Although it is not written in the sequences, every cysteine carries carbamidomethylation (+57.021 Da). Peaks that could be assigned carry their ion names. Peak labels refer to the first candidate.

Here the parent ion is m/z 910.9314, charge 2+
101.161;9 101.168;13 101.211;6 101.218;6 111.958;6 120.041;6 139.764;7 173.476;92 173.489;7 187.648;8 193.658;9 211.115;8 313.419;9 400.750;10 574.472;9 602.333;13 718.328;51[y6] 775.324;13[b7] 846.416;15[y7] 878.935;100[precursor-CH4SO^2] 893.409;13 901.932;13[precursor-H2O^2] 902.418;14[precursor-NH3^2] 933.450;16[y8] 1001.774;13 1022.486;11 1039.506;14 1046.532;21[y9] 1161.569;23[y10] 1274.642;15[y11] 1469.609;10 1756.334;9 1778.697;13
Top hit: VGM[Oxidation]NEIDLSKPSEEEK
ID confidence: 90%
Molecular formula: C75H125N19O31S
Calculated monoisotopic mass: 1819.8510 Da
Mass error: -1.5 ppm
Bonds covered: 6 of 15
Protein: Pre-mRNA-processing protein 45 (prp45, B6K4X3)
Position in protein: 128-143
Observed mass: 1819.848 Da
Residues the ladder does not order: V1-E5, P11-K16

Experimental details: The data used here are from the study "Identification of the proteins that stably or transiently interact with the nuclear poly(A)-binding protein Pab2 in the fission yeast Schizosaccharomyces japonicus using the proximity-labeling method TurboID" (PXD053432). The sample was taken from Schizosaccharomyces japonicus. Conditions of this sample: material: vegetative cells; genotype: Pab2-TurboID fusion; treatment: bait: Pab2-TurboID proximity labeling; extract: streptavidin enrichment of biotinylated proteins. Digest: trypsin. The measurements used Orbitrap Fusion as the mass spectrometer and HCD for fragmentation.